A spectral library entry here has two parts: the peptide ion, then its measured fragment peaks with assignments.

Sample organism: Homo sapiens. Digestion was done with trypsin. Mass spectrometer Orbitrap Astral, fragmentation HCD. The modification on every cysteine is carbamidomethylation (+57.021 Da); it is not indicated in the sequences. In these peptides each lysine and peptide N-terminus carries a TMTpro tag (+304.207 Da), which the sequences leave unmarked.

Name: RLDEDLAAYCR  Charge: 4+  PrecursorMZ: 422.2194
110.071=371
112.087=244 "Imm-R-NH3"
115.086=241
119.049=196
120.080=337
136.075=2494 "Imm-Y"
158.091=331 "y1-NH3"
159.091=223
175.119=1494 "y1"
181.096=191
203.060=264
207.113=435 "internal AY-CO"
235.107=191 "internal AY"
249.610=481 "y3(2+)"
293.124=209
318.122=737 "y2-NH3"
323.224=425
324.100=193 "internal YC"
324.145=228
333.030=259
335.148=2092 "y2"
345.218=690 "b3(2+)"
348.255=281
378.264=185
395.738=342
397.222=198
409.734=342 "b4(2+)"
410.244=288
431.259=587
458.246=193 "b5-H2O(2+)"
466.753=958
467.250=10000 "b5(2+)"
475.284=1404
479.207=197
481.269=370
498.211=3594 "y3"
509.794=602
517.809=635
523.297=494
523.791=2986 "b6(2+)"
525.244=242
544.810=314
545.315=906
552.218=289 "y4-NH3"
558.807=189
559.310=3132 "b7(2+)"
569.249=4248 "y4"
578.567=307
594.831=777 "b8(2+)"
609.038=274
609.678=228
615.254=181
615.988=216
640.286=318 "y5"
653.983=198
732.943=387
772.359=555
777.374=226
778.379=266
849.761=211
922.470=476
933.494=292 "b5"
976.952=301
1022.673=298
Assignment confidence: 99%

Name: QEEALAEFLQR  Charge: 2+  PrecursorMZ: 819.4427
110.071=5591
112.086=1570 "Imm-R-NH3"
120.081=3037 "Imm-F"
136.076=1576
159.092=3968
175.118=7330 "y1"
186.077=1203
201.087=1267
230.169=3415
233.180=1435
268.139=1681
286.151=1284 "y2-NH3"
305.215=4430 "cleaved tag"
323.225=4820
381.698=2291
405.276=1117 "a1"
433.277=3491 "b1"
438.242=1209
451.318=1456
473.763=1700
563.329=5537 "y4"
606.330=1176
661.319=1327
690.374=1399
691.352=2748 "b3"
692.369=1817 "y5"
710.406=1462
762.395=3692 "b4"
763.412=1333 "y6"
764.428=1202
798.421=1492
801.807=1412
808.306=2162
808.437=1615
810.927=1578 "prec-NH3(2+)"
812.056=1755
848.795=1909
866.393=1747
866.711=1184
875.478=3755 "b5"
913.086=1478
914.771=2057
946.514=2400 "b6"
947.528=5546 "y8"
970.221=1243
976.206=1428
1067.235=2131
1075.556=3915 "b7"
1076.578=2707 "y9"
1080.970=1709
1205.613=2947 "y10"
1222.623=2287 "b8"
1333.691=1855
1374.292=1412
1458.728=2028
1463.738=2090
1465.739=2131
1475.746=2180
1476.747=9729
1477.751=10000
1480.755=3577
1481.756=3962
1482.775=6444
1483.754=3226
Assignment confidence: 99%

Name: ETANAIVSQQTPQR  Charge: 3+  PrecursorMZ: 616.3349
175.118=1830 "y1"
226.118=1013 "internal PQ"
286.149=852 "y2-NH3"
294.667=1294
309.161=1045
313.150=864
323.179=1238
364.695=1011
381.231=1431
383.202=1723 "y3-NH3"
396.212=2159
400.230=1644 "y3"
430.242=1011
432.234=1086
455.742=1189
462.762=1117
463.855=838
464.759=876
501.280=3029 "y4"
506.455=1624
517.292=891 "b2-H2O"
535.305=2021 "b2"
569.266=2076
593.812=1735
598.834=826
605.344=966
606.341=2972 "b3"
612.322=1548 "y5-NH3"
629.337=1232 "y5"
671.384=882
673.863=1011
692.800=1153
720.380=6157 "b4"
727.868=1412
746.866=1151
757.390=2018 "y6"
761.277=844
762.427=1188
767.418=2140
790.410=2098
790.938=1699
791.423=10000 "b5"
815.912=2226
838.456=1078
844.425=6797 "y7"
865.966=829
873.134=1281
902.134=849
904.500=2696 "b6"
909.505=959
918.508=1110
925.479=1156 "y8-H2O"
943.498=4528 "y8"
960.568=827
1000.808=1317
1045.474=1099
1057.485=846
1070.515=1177
1071.508=2684
1071.569=1631
1072.498=862
1074.523=1184
1075.521=2573
1077.580=1346
Assignment confidence: 99%

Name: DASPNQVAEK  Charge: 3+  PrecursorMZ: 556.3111
110.071=442
175.120=829
183.112=309
195.077=281
212.102=2496 "internal PN"
229.130=1003
230.171=648
274.121=381
280.652=282
295.142=338
301.676=353
305.216=841 "cleaved tag"
323.133=2190
329.178=592
338.183=297
340.161=1260 "internal PNQ"
377.179=513
388.287=464
394.210=414
395.208=617
410.165=441
420.240=1143 "b1"
428.217=352 "internal QVAE"
442.725=427
450.230=577
450.315=342
450.721=472
451.319=3457 "y1"
459.234=2200
477.748=392
491.282=1202 "b2"
498.853=282
508.340=432
528.277=400
539.290=457
547.314=289
548.295=600
550.315=699 "prec-H2O(3+)"
560.299=2297 "b3-H2O"
562.346=517 "y2-H2O"
577.317=338
578.309=10000 "b3"
580.363=3127 "y2"
605.376=295
615.379=332
623.370=396
633.384=295 "y3-H2O"
643.863=294
651.400=6602 "y3"
688.010=349
737.457=299
740.362=429
750.471=822 "y4"
780.050=299
789.403=2334 "b5"
815.388=288
838.510=458
871.867=400
882.431=293
889.473=352 "a6"
917.467=645 "b6"
951.437=343
955.479=1136
957.489=325
Assignment confidence: 99%